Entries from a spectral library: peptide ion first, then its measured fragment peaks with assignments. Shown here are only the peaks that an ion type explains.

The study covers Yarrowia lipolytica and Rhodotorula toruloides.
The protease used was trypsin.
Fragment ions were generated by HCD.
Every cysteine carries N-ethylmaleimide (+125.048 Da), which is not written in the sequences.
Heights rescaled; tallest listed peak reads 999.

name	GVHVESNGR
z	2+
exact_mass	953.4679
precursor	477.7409
mz,int,Annotation
110.071,259,H immonium
129.102,65,a2
158.092,14,y1-NH3
175.119,22,y1
209.139,74,int(VH-CO)
237.134,90,int(VH)
266.161,16,a3
276.146,151,b3-H2O
294.156,312,b3
346.184,15,y3
365.230,27,a4
393.224,68,b4
399.697,999,y7(2+)
433.216,125,y4
449.231,35,y8(2+)
468.741,39,prec-H2O(2+)
469.229,14,prec-NH3(2+)
522.268,35,b5
544.247,30,y5-H2O
562.258,482,y5
644.299,10,y6-NH3
661.327,630,y6
798.385,112,y7
Probability correct: 0.99

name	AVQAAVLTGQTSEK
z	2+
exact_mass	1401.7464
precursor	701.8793
mz,int,Annotation
129.101,279,y1-H2O
143.117,336,a2
147.111,84,y1
171.112,218,b2
200.102,151,int(QA)
242.148,73,int(AAV)
271.138,74,int(QAA)
299.170,374,b3
353.181,57,b4-NH3
363.184,64,y3
370.207,228,b4
413.251,71,a5
424.211,61,b5-NH3
441.244,404,b5
464.231,109,y4
540.310,165,b6
592.291,76,y5
607.820,358,y12-H2O(2+)
649.315,447,y6
750.362,698,y7
845.434,80,y8-H2O
863.445,999,y8
962.512,792,y9
1033.546,619,y10
1104.587,497,y11
1232.630,179,y12
Probability correct: 0.99

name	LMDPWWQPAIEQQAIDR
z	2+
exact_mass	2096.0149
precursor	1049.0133
mz,int,Annotation
159.091,43,W immonium
175.120,36,y1
256.144,47,int(PW-CO)
284.139,104,int(PW)
290.143,24,y2
399.168,37,int(DPW)
457.214,31,b4
470.217,95,int(PWW)
598.277,92,int(PWWQ)
615.297,33,a5
625.825,37,y11-H2O(2+)
643.287,72,b5
829.369,147,b6
859.424,95,y7
869.437,155,y14(2+)
957.425,149,b7
972.507,31,y8
1043.543,40,y9
1140.598,999,y10
1250.642,29,y11-H2O
1251.632,80,y11-NH3
1268.662,360,y11
1454.736,191,y12
Probability correct: 0.99

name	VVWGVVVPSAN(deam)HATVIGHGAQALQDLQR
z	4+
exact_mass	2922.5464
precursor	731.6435
mz,int,Annotation
129.101,24,int(GV-CO)
157.096,27,int(GV)
159.091,289,W immonium
171.148,304,a2
175.118,35,y1
199.143,183,b2
244.108,146,int(WG)
256.165,193,int(GVV)
286.152,31,y2-NH3
343.176,167,int(VWG)
355.234,70,int(GVVV)
371.157,52,int(PSAN(deam))
385.222,29,b3
414.250,64,a4
416.260,54,y3
442.244,294,b4
508.212,26,int(PSAN(deam)H)
513.319,84,a5
541.312,122,b5
605.660,26,y17(3+)
640.375,32,b6
644.003,28,y18(3+)
647.338,33,y12(2+)
659.348,30,y5
682.108,36,y26(4+)
682.359,47,y26(4+) M+1
729.042,999,y21(3+)
753.415,21,y14(2+)
762.064,237,y22(3+)
772.426,38,y6
795.089,60,y23(3+)
803.930,25,y15(2+)
839.455,80,y16(2+)
843.465,52,y7
847.117,40,y25(3+)
907.983,194,y17(2+)
909.149,39,y26(3+)
965.500,115,y18(2+)
971.531,39,y8
1001.017,65,y19(2+)
1042.553,26,y9
1044.532,66,y20(2+)
1084.053,119,y21-H2O(2+)
1092.586,33,b11-NH3
1093.059,999,y21(2+)
1099.584,82,y10
1142.594,103,y22(2+)
1192.124,68,y23(2+)
1293.669,49,y12
1406.739,29,y13
Probability correct: 0.99

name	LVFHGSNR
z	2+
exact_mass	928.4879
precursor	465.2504
mz,int,Annotation
110.070,201,H immonium
120.080,189,F immonium
175.118,203,y1
185.163,453,a2
213.158,296,b2
285.133,156,int(FH)
285.640,564,y5(2+)
359.174,999,y6(2+)
376.193,84,y3
408.707,121,y7(2+)
433.214,659,y4
570.274,429,y5
717.342,689,y6
Probability correct: 0.99

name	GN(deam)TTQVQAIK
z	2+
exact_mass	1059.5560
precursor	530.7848
mz,int,Annotation
129.101,66,y1-H2O
130.085,153,y1-NH3
147.112,349,y1
173.054,139,b2
230.113,57,int(TQ)
246.107,100,a3
256.093,50,b3-H2O
260.197,120,y2
274.102,187,b3
299.171,69,int(VQA)
329.181,46,int(TQV)
331.234,206,y3
357.139,129,b4-H2O
385.718,43,y7-NH3(2+)
394.236,60,y7(2+)
442.263,76,y4-NH3
459.292,292,y4
493.268,40,y9-H2O(2+)
521.780,229,prec-H2O(2+)
558.360,448,y5
602.273,48,b6
669.394,108,y6-NH3
686.420,484,y6
787.467,999,y7
888.511,181,y8
914.454,37,b9
Probability correct: 0.98